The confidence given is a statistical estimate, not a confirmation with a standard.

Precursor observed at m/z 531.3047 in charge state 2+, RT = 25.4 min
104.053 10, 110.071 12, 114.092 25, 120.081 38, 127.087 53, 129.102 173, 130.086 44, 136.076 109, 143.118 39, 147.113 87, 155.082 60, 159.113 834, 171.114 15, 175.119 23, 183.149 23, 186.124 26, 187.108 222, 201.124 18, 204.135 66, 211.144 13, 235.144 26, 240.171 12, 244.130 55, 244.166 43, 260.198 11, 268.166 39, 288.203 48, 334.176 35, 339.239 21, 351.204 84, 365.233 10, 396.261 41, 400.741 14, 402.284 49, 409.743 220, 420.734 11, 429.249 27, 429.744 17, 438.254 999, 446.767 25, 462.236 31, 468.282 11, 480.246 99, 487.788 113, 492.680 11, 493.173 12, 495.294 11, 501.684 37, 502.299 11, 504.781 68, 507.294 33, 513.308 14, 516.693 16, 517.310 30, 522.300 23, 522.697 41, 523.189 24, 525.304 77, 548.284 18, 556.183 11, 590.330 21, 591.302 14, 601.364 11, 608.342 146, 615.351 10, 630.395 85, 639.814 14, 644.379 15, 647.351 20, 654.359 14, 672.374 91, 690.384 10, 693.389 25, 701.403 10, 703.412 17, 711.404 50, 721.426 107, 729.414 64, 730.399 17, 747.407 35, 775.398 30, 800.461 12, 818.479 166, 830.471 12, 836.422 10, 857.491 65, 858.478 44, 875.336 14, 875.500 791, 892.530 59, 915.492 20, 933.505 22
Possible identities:
- SVGPLKEFGK, confident, 99%
Modified residues: none; Chemical formula: C49H80N12O14; Precursor mass error: +3.0 ppm; Intensity explained: 79%; Backbone bonds with an ion: 9 of 9; Observed mass: 1060.595 Da; Peptide ends: one end was not made by the enzyme; Stretches of unproven order: none
Explained peaks: 120.08 is imm. F; 127.09 is internal GP-CO; 129.10 is y1-H2O; 130.09 is y1-NH3; 147.11 is y1; 155.08 is internal GP; 159.11 is a2; 183.15 is internal PL-CO; 186.12 is y2-H2O; 187.11 is b2; 204.14 is y2; 211.14 is internal PL; 244.13 is b3; 268.17 is internal GPL; 334.18 is y3-NH3; 339.24 is internal PLK; 351.20 is y3; 396.26 is internal GPLK; 400.74 is y7-H2O^2; 409.74 is y7^2; 420.73 is b8-H2O^2; 429.25 is y8-H2O^2; 429.74 is b8^2; 438.25 is y8^2; 462.24 is y4-H2O; 468.28 is internal PLKE; 480.25 is y4; 487.79 is y9^2; 522.30 is prec-H2O^2; 590.33 is y5-H2O; 608.34 is y5; 615.35 is internal PLKEF; 672.37 is internal PLKEFG; 693.39 is b7-H2O; 703.41 is y6-H2O; 711.40 is b7; 721.43 is y6; 800.46 is y7-H2O; 818.48 is y7; 857.49 is y8-H2O; 858.48 is b8; 875.50 is y8; 915.49 is b9

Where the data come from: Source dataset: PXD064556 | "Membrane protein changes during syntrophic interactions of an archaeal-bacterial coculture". The study's record names Nitratidesulfovibrio vulgaris str. Hildenborough and Methanococcus maripaludis S2. Conditions of this sample: treatment: monoculture; material: whole cells; medium: CCMA medium, anaerobic, 37 °C; time: stationary phase. The digestion used trypsin. Fragmentation: HCD; instrument: Orbitrap Exploris 480.